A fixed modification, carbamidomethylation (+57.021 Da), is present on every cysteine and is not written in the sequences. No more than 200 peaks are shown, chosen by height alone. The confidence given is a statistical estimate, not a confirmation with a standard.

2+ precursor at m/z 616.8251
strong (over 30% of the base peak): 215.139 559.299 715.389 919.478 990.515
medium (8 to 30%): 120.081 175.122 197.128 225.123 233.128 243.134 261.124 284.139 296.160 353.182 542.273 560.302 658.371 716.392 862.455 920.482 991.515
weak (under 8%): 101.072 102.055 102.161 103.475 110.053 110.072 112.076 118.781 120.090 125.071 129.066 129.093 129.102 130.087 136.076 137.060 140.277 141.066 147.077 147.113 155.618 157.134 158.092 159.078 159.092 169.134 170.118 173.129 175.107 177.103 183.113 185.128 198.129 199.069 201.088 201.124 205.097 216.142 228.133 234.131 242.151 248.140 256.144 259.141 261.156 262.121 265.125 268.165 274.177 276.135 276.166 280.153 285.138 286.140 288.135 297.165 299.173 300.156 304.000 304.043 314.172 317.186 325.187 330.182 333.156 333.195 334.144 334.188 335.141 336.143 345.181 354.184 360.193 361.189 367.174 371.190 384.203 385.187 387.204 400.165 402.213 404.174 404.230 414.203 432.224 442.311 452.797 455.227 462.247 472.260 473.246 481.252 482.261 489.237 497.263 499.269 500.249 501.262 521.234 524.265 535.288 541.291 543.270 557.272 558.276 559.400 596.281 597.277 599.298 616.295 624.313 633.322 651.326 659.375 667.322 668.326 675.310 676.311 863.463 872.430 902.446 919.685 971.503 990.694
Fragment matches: 276.166 [y2+], 462.247 [y3+], 559.299 [y4+], 658.371 [y5+], 715.389 [y6+], 862.455 [y7+], 919.478 [y8+], 990.515 [y9+], 243.134 [b2+], 314.172 [b3+], 371.190 [b4+], 158.092 [y1-NH3+], 259.141 [y2-NH3+], 541.291 [y4-H2O+], 542.273 [y4-NH3+], 902.446 [y8-NH3+], 225.123 [b2-H2O+], 296.160 [b3-H2O+], 353.182 [b4-H2O+], 500.249 [b5-H2O+], 557.272 [b6-H2O+], 102.055 [a1+], 215.139 [a2+], 101.072 [internal AG-CO], 129.066 [internal AG], 157.134 [internal LA-CO], 169.134 [internal VP-CO], 177.103 [internal GF-CO], 185.128 [internal LA], 197.128 [internal VP], 205.097 [internal GF], 242.151 [internal LAG], 256.144 [internal PW-CO], 262.121 [internal GFG], 276.135 [internal AGF], 284.139 [internal PW], 288.135 [internal WT], 333.156 [internal AGFG], 361.189 [internal GFGV], 367.174 [internal PWT-H2O], 385.187 [internal PWT], 120.081 [F immonium], 159.092 [W immonium], 198.129 [internal VP 13C], 216.142 [a2+ 13C], 297.165 [b3-H2O+ 13C], 354.184 [b4-H2O+ 13C], 558.276 [b6-H2O+ 13C], 560.302 [y4+ 13C], 659.375 [y5+ 13C], 716.392 [y6+ 13C], 863.463 [y7+ 13C], 920.482 [y8+ 13C], 991.515 [y9+ 13C]
Peptide: ELAGFGVPWTR
Assignment confidence: almost certain
Precursor error: +0.6 ppm
Matched intensity: 75%
Bond coverage: 8 of 10
From protein: Fumarate reductase flavoprotein subunit (frdA, A0AAI8MPC7)
Organism: Helicobacter cinaedi
Residues the ladder does not order: E1-L2, T10-R11

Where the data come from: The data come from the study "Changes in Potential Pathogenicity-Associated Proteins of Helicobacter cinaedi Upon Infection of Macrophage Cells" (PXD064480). The biological source of the sample is Helicobacter cinaedi CCUG 18818 = ATCC BAA-847. Conditions of this sample: strain: ATCC BAA-847. The proteins were cleaved with trypsin. Instrument | Q Exactive HF.